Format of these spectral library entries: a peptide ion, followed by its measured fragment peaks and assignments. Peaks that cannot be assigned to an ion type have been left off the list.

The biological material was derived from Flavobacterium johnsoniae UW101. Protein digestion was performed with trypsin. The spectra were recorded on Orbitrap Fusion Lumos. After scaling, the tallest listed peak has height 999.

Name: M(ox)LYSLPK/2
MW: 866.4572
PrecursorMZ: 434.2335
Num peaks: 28
101.106 22 K immonium
129.101 173 y1-H2O
130.085 37 y1-NH3
136.075 149 Y immonium
147.112 143 y1
197.128 35 b2-CH4SO
211.143 18 int(LP)
226.154 199 y2-H2O
227.138 29 y2-NH3
233.131 443 a2
244.164 999 y2
251.102 22 int(YS)
261.125 74 b2
277.153 26 int(LY)
346.175 71 int(LYS-H2O)
357.248 56 y3
360.190 65 b3-CH4SO
364.186 25 int(LYS)
402.235 181 prec-CH4SO++
424.188 76 b3
425.721 14 prec-NH3++
444.280 163 y4
447.221 115 b4-CH4SO
493.208 16 b4-H2O
560.305 192 b5-CH4SO
589.335 17 y5-H2O
607.342 212 y5
720.426 57 y6
Match confidence: very strong, 99%

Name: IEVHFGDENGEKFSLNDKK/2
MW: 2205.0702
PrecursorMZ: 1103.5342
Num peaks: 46
209.139 411 int(VH-CO)
215.137 296 a2
237.133 494 int(VH)
243.133 932 b2
257.138 409 int(HF-CO)
275.206 716 y2
285.133 487 int(HF)
358.170 131 int(NDK)
366.176 245 int(EVH)
384.202 300 int(VHF)
390.234 149 y3
451.264 833 a4
457.182 235 int(HFGD)
479.259 999 b4
504.276 346 y4
598.331 332 a5
617.357 182 y5
626.326 302 b5
704.390 482 y6
798.374 420 b7
851.457 420 y7
924.430 154 y16-NH3++
927.416 191 b8
932.942 325 y16++
933.442 452 y16++ isotope
973.965 154 y17-NH3++
979.553 270 y8
982.470 259 y17++
1024.426 174 b9-NH3
1041.458 140 b9
1095.022 213 prec-NH3++
1098.487 212 b10
1165.614 294 y10
1227.526 331 b11
1279.655 177 y11
1355.613 257 b12
1390.688 137 y12-H2O
1391.688 166 y12-H2O isotope
1408.696 313 y12
1562.729 148 y14-H2O
1563.711 219 y14-NH3
1580.742 704 y14
1581.740 808 y14 isotope
1710.793 270 y15-NH3
1727.808 479 y15
1728.811 679 y15 isotope
Match confidence: very strong, 99%